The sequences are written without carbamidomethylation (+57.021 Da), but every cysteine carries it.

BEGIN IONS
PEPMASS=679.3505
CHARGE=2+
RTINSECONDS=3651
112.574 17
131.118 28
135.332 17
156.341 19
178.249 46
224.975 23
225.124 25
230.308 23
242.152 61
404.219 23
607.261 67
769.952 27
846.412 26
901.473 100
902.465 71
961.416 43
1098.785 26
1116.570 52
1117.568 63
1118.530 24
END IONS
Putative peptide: LQNTPDLTAEQK
Certainty: strong, 90%
Modified residues: none
Formula: C57H96N16O22
Share of listed intensity explained: 42%
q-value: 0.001
From protein: Peroxisomal biogenesis factor 3 (prx-3, Q18028)
Location: 93-104
Taxon: Caenorhabditis elegans
Peak identities: 225.124 b2-NH3+, 242.152 b2+, 404.219 y3+, 901.473 y8+, 1116.570 y10+, 1117.568 y10+ 13C

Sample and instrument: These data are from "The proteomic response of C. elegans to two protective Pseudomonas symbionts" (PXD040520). The sample was sourced from Caenorhabditis elegans. Conditions of this sample: material: whole body; genotype: wild type; treatment: Pseudomonas lurida MYb11; time: 12 h post L4 (young adult); medium: peptone-free medium plates. Proteolysis was carried out with trypsin. Measured on Orbitrap Fusion Lumos (HCD).